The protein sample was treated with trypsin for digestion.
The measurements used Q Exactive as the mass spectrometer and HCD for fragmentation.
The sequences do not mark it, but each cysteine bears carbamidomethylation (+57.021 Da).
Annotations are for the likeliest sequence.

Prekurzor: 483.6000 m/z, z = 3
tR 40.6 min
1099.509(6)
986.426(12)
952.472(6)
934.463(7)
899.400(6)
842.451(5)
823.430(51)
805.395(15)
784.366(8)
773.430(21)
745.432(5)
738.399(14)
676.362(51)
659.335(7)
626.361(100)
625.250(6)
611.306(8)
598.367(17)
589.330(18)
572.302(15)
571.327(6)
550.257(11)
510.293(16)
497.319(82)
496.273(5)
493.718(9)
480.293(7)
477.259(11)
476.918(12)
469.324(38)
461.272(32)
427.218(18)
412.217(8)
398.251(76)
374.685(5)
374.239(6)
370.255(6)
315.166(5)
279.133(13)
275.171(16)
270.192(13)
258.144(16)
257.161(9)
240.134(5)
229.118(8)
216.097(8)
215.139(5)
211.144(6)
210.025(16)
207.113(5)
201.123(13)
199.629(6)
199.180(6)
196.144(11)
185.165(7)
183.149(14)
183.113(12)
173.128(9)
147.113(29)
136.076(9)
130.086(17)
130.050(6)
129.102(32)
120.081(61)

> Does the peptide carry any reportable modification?
No modifications to list.

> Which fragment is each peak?
m/z 147.113: y1+
m/z 275.171: y2+
m/z 374.239: y3+
m/z 461.272: y4+
m/z 589.330: y5+
m/z 676.362: y6+
m/z 823.430: y7+
m/z 412.217: y7++
m/z 952.472: y8+
m/z 270.192: b2+
m/z 398.251: b3+
m/z 199.629: b3++
m/z 497.319: b4+
m/z 626.361: b5+
m/z 773.430: b6+
m/z 129.102: y1-H2O+
m/z 130.086: y1-NH3+
m/z 257.161: y2-H2O+
m/z 258.144: y2-NH3+
m/z 572.302: y5-NH3+
m/z 659.335: y6-NH3+
m/z 934.463: y8-H2O+
m/z 480.293: b4-NH3+
m/z 842.451: b7-H2O+
m/z 370.255: a3+
m/z 469.324: a4+
m/z 598.367: a5+
m/z 745.432: a6+
m/z 201.123: internal VE-CO
m/z 216.097: internal SQ
m/z 229.118: internal VE
m/z 315.166: internal QSV
m/z 120.081: imm F

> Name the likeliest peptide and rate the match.
RLQVEFSQSVQK (99%)

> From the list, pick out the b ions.
b2, b3, b4, b5 and b6.